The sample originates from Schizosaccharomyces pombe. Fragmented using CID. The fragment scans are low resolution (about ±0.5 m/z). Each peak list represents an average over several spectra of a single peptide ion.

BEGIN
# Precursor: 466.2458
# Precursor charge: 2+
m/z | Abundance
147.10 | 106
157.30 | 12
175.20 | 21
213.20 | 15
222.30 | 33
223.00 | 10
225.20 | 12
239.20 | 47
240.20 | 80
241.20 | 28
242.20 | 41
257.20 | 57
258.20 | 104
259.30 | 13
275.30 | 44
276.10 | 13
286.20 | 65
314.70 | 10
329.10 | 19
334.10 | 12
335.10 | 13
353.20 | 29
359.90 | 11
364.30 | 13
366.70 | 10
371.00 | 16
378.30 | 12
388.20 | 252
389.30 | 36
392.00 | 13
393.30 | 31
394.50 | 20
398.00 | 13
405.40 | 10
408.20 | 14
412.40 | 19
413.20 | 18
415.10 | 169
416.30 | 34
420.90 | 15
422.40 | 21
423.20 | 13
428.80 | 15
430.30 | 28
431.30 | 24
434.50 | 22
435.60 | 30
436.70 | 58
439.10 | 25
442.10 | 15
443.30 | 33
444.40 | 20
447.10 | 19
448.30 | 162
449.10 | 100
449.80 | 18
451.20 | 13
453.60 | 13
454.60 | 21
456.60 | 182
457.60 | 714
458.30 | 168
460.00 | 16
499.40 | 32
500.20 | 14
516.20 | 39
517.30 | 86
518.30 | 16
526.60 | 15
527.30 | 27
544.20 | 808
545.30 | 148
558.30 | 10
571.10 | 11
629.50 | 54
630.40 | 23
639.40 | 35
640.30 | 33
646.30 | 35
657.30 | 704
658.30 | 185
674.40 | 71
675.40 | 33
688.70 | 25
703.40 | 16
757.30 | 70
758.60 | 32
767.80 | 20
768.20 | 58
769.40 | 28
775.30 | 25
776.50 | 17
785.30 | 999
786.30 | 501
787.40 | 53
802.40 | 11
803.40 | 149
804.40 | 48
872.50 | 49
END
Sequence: REEELQK
Confidence in the match: confident
Could also be: -
Modifications: none | Calculated mass: 930.4771 Da | Matched intensity: 66% | Bonds covered: 6 of 6 | From protein: ER membrane protein complex subunit 4 (SPCC1281.03c, O94520) | Taxon: Schizosaccharomyces pombe
Peak annotations:
b6+	785.30
b4+	544.20
prec-H2O++	457.60
b5+	657.30
b6+ iso1	786.30
y3+	388.20
b5+ iso1	658.30
b3+	415.10
b4+ iso1	545.30
y1+	147.10
a2+ or y2-NH3+	258.20
y4+	517.30
b2+	286.20
y2-H2O+	257.20
a4+	516.20
y3+ iso1	389.30
y5+	646.30
b3+ iso1	416.30
y6+	775.30
y4+ iso1	518.30